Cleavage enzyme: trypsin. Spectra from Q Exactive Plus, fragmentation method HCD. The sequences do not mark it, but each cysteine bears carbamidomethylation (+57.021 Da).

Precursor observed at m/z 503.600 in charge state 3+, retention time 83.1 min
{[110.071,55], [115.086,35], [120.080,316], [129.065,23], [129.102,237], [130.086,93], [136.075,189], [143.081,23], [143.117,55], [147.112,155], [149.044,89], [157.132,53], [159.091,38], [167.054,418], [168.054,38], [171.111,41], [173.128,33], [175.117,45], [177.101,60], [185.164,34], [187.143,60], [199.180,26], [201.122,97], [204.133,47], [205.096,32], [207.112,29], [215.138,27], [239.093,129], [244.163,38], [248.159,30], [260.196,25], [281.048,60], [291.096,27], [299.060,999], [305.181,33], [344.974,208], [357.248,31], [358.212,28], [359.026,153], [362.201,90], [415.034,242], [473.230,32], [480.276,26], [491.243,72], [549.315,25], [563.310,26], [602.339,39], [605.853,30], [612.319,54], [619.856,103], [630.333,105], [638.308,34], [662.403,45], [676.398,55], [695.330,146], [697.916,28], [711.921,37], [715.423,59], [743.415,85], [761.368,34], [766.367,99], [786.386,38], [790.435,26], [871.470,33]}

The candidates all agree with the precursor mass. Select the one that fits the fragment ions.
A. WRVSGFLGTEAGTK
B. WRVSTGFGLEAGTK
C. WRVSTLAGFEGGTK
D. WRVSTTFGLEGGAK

Choice C, WRVSTLAGFEGGTK.

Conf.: 99%
Interpreted peaks:
120.080 → Imm-F
129.102 → y(1)-H2O
130.086 → y(1)-NH3
147.112 → y(1)
159.091 → Imm-W
248.159 → y(2)
305.181 → y(3)
362.201 → y(4)
473.230 → y(5)-H2O
491.243 → y(5)
602.339 → a(5)
612.319 → b(5)-H2O
630.333 → b(5)
638.308 → y(6)
695.330 → y(7)
715.423 → a(6)
743.415 → b(6)
766.367 → y(8)
871.470 → b(8)